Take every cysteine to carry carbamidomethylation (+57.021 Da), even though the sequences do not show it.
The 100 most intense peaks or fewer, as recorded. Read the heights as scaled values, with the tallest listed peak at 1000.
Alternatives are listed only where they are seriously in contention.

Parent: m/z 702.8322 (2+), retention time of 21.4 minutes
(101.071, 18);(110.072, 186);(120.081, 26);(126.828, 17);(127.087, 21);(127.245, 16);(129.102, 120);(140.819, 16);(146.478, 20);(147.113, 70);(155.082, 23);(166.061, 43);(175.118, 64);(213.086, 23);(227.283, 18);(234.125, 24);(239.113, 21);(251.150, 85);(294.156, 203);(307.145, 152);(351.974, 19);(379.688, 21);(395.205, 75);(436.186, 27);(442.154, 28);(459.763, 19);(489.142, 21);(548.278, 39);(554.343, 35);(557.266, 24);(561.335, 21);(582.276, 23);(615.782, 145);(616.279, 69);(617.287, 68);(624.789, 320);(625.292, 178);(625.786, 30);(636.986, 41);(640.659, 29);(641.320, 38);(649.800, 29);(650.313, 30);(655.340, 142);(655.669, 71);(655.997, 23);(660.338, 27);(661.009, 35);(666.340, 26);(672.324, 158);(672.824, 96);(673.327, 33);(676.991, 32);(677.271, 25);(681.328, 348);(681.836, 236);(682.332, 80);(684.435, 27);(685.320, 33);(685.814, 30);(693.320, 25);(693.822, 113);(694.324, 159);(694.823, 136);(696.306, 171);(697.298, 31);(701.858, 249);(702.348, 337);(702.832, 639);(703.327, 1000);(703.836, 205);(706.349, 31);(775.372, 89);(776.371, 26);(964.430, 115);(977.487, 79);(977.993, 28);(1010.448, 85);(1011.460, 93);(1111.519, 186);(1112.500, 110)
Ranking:
  [Carbamyl]-IHTGEKPYECK (0.50)
  [Carbamyl]-LHTGEKPYECK (0.50)
Observed mass: 1403.650 Da
Identified fragments (best match):
ion	m/z
y1	147.113
y2	307.145
y3	436.186
y5	696.306
y9	1111.519
y10 2+	624.789
b2	294.156
b3	395.205
y10-H2O 2+	615.782
a1	129.102
precursor-H2O 2+	693.822
precursor-NH3 2+	694.324
precursor 2+	702.832
int HT	239.113
Imm-H	110.072
y10-H2O 2+ iso1	616.279
y10 2+ iso1	625.292
precursor-NH3 2+ iso1	694.823

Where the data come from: Species: Homo sapiens. The sample: strain: U2OS; extract: His10-SUMO-2 conjugate purification (denaturing). Digestion of the proteins employed trypsin. Note that fragmentation was by HCD.